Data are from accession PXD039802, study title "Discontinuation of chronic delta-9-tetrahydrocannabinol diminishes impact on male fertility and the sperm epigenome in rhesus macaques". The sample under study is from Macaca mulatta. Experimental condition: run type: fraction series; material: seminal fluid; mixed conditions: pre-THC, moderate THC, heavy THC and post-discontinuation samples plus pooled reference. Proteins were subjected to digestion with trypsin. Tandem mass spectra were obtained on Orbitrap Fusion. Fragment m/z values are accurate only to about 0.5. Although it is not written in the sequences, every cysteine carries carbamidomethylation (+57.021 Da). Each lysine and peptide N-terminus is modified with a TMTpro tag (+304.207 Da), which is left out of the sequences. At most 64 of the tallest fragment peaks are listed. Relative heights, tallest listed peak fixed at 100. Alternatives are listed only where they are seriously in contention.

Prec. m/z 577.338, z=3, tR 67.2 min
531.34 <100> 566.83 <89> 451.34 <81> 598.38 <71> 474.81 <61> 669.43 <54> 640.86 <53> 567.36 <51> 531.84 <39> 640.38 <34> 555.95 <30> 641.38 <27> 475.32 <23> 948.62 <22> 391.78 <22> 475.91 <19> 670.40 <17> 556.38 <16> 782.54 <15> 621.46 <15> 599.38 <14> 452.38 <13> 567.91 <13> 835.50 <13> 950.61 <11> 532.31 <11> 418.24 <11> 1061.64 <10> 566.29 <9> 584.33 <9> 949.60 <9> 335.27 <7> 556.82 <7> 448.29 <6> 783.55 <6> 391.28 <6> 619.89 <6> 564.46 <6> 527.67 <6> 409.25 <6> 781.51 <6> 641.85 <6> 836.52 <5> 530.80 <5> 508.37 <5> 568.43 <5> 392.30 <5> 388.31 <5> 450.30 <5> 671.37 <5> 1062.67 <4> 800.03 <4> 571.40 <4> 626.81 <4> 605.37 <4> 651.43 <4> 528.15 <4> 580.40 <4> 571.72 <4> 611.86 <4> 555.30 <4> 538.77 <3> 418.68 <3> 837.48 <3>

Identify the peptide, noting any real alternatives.
AGTETAILAM[+15.9949]K
How sure: 0.99

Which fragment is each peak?
y3^2 335.27, y4^2 391.78, b6-18^2 409.25, b6^2 418.24, y5^2 448.29, y1 451.34, y1+i 452.38, b7^2 474.81, b8^2 531.34, b9^2 566.83, y2-18 580.40, y2 598.38, y2+i 599.38, b10^2 640.38, y3-18 651.43, y3 669.43, y3+i 670.40, y4 782.54, y4+i 783.55, b6 835.50, b6+i 836.52, b7 948.62, b7+i 949.60, b8 1061.64, b8+i 1062.67

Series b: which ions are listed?
b6, b7, b8, b9 and b10.

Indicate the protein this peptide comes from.
UPAR/Ly6 domain-containing protein (EGK_10689, G7NM75), residues 69 to 79; it is shared, with other genes numbering 1.

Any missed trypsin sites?
No site was missed.

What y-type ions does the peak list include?
y1, y2, y3, y4 and y5.